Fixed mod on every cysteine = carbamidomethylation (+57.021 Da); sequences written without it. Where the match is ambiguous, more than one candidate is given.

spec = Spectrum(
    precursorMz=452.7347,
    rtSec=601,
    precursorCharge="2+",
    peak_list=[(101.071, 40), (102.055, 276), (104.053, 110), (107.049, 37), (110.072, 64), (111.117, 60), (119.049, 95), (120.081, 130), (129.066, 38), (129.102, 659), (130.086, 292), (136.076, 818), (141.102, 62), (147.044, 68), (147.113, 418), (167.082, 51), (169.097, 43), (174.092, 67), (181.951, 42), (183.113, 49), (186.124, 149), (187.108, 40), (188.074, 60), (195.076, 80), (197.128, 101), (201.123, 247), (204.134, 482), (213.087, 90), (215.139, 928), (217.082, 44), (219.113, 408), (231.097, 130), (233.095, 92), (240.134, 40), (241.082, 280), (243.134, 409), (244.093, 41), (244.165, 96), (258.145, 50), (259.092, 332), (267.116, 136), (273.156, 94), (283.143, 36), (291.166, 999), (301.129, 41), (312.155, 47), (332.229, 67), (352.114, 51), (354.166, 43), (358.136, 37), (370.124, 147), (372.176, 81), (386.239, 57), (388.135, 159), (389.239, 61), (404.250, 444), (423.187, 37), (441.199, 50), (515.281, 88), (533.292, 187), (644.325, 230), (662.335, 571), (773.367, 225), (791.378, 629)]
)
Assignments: 291.166 is y3 | 215.139 is a2 | 129.102 is y1-H2O | 791.378 is y7 | 662.335 is y6 | 204.134 is y2 | 404.250 is y4 | 147.113 is y1 | 243.134 is b2 | 259.092 is int. EE | 130.086 is y1-NH3 | 241.082 is int. EE-H2O | 102.055 is Imm-E | 201.123 is int. LS | 644.325 is y6-H2O | 773.367 is y7-H2O | 533.292 is y5 | 388.135 is int. EEE | 186.124 is y2-H2O | 370.124 is int. EEE-H2O | 231.097 is int. EE-CO | 273.156 is y3-H2O | 515.281 is y5-H2O | 372.176 is b3 | 386.239 is y4-H2O | 258.145 is y5-H2O 2+ | 183.113 is int. LS-H2O | 354.166 is b3-H2O | 187.108 is y2-NH3
Proposed peptide: IEEELSGK
ID confidence: high
Other candidates: nothing close
Elemental formula: C38H65N9O16
Calculated monoisotopic mass: 903.4549 Da
Precursor mass error: -0.1 ppm
Bond coverage: 7 of 7
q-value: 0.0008
Protein: Nuclear pore complex protein Nup85 (Nup85, Q8R480)
Organism: Mus musculus
Neutral mass: 903.455 Da
Order taken from the database: none

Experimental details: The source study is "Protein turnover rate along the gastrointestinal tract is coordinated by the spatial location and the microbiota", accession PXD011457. organism=Mus musculus. Sample conditions: fraction: SAX fraction pH 3. enzyme=trypsin. The peptide ions were fragmented by HCD.